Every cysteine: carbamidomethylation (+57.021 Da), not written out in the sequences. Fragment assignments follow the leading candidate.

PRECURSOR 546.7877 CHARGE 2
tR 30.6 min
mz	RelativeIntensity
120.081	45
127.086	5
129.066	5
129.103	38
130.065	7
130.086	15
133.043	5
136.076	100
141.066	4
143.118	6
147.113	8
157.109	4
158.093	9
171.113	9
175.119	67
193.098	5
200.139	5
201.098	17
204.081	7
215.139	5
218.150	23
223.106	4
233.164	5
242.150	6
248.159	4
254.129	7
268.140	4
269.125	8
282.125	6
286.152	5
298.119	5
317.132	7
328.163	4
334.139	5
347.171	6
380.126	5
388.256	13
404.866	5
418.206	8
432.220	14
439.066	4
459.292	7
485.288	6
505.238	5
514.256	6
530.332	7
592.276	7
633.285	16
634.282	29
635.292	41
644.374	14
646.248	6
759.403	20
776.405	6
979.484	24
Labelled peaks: 136.08 -> immonium Y | 129.10 -> y1-H2O | 634.28 -> b6 | 979.48 -> y10 | 218.15 -> y2 | 759.40 -> y8 | 130.09 -> y1-NH3 | 644.37 -> y7 | 388.26 -> y4 | 171.11 -> b2 | 147.11 -> y1 | 530.33 -> y6 | 459.29 -> y5 | 143.12 -> a2 | 242.15 -> internal-AAV | 200.14 -> y2-H2O | 328.16 -> internal-NAAA
Proposed sequence: IGYDNAAAVAK
Probability: 99%
Mods: none | Calculated mass: 1091.5611 Da | Mass error: -0.3 ppm | Share of listed intensity explained: 46% | Cleavages seen: 9 of 10 | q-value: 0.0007 | Stretches of unproven order: A8-V9

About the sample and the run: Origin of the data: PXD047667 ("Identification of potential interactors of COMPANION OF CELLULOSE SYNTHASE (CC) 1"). The analysed material came from Arabidopsis thaliana. Experimental condition: material: seedlings; time: 10 days growth; medium: liquid half-strength Murashige and Skoog with 1% sucrose; extract: microsomal fraction, anti-GFP immunoprecipitation. The digestion used trypsin. Setup: Q Exactive HF, HCD.